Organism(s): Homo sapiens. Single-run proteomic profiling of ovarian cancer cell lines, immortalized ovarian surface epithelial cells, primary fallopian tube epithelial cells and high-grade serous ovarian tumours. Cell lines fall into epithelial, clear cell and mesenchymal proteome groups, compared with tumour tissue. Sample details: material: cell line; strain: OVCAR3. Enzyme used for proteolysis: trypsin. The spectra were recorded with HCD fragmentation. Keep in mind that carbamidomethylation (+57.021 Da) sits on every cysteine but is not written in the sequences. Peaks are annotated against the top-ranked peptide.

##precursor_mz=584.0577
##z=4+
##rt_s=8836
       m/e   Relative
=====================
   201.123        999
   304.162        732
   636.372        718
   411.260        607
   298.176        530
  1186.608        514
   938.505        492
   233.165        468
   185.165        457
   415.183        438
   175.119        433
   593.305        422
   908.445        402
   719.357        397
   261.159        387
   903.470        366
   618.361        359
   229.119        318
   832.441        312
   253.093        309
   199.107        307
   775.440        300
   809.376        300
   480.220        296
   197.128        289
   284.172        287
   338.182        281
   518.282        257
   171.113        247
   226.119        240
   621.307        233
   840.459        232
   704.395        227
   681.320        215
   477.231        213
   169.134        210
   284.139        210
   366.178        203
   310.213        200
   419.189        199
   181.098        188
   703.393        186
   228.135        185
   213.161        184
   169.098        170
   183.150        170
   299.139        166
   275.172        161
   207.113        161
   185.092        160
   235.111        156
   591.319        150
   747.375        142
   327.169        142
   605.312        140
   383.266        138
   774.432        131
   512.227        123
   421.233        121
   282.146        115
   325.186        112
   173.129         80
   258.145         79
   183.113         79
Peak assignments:
- y2+ +HK, 284.172
- y3+ +H, 421.233
- y4+ +P, 518.282
- y5+ +S, 605.312
- y6+ +N, 719.357
- y7+ +L, 832.441
- y8+ +A, 903.470
- y10+ +PW, 1186.608
- b2+ +TP, 199.107
- b3+ +V, 298.176
- b4+ +L, 411.260
- b7+ +PAG, 636.372
- b2-H2O+, 181.098
- b7-H2O+, 618.361
- a2+, 171.113
- a4+, 383.266
- internal PAG, 226.119
- internal PVL, 310.213
- internal PTTD, 415.183
Peptide candidates:
1) TPVLPAGPPTTDPWALNSPHHK (almost certain)
Modifications: none; Chemical formula: C107H161N29O30; Bonds covered: 12 of 21; Protein match: Epsin-3 (EPN3, Q9H201); Protein positions: 376-397; Species: Homo sapiens